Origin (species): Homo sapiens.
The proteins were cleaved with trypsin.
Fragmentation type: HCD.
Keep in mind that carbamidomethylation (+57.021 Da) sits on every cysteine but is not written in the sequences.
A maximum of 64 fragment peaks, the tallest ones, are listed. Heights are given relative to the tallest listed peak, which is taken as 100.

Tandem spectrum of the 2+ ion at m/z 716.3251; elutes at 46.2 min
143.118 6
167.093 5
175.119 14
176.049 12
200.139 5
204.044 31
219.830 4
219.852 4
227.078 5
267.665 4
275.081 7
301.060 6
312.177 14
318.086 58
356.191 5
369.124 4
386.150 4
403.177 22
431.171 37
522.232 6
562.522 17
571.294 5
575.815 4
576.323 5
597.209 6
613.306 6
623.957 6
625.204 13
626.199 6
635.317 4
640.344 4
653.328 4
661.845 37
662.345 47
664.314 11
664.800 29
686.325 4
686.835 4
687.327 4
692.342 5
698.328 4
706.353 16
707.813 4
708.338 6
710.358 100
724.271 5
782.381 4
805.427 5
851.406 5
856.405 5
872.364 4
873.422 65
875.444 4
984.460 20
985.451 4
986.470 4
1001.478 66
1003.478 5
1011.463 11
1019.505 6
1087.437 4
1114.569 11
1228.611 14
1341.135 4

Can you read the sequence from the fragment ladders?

From precursor m/z 716.3251 and charge 2+, the neutral mass comes to 1430.636 Da.

The y series is read from the C-terminus and starts from water plus a proton (19.018):
y1 175.119: +156.101 = R
y2 312.177: +137.058 = H
y ion 613.306: +301.129 = an unassigned stretch
y ion 710.358: +97.052 = P
y ion 873.422: +163.064 = Y
y ion 1001.478: +128.056 = Q
y ion 1114.569: +113.091 = L/I
y ion 1228.611: +114.042 = N
From: last y ion; to: whole peptide (MH+); difference: 203.03 = C(+57.02) with the terminal +43.01

b series, read from the N-terminus, beginning at a proton (1.007):
b1 204.044: +203.037 = C(+57.02) with the terminal +43.01
b2 318.086: +114.042 = N
b3 431.171: +113.085 = L/I

That gives (+43.01)-CNLQYP<gap 301.129>HR; these steps do not settle the rest. Mass does not tell L from I, so L stands for either.

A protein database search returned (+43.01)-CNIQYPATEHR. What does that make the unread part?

301.129 Da is ATE, whose residues add up to 301.127.
Its calculated mass is 1430.636 Da, and the precursor gives 1430.636.

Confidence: confident, 99%
Identified fragments: y_1 (175.119), y_2 (312.177), y_5 (613.306), y_6 (710.358), y_7 (873.422), y_8 (1001.478), y_9 (1114.569), y_10 (1228.611), b_1 (204.044), b_2 (318.086), b_3 (431.171), y_6-H2O (692.342), y_8-NH3 (984.460), b_2-NH3 (301.060), b_7-H2O (872.364), a_1 (176.049), a_3 (403.177), precursor-NH3++ (707.813), NIQ internal (356.191)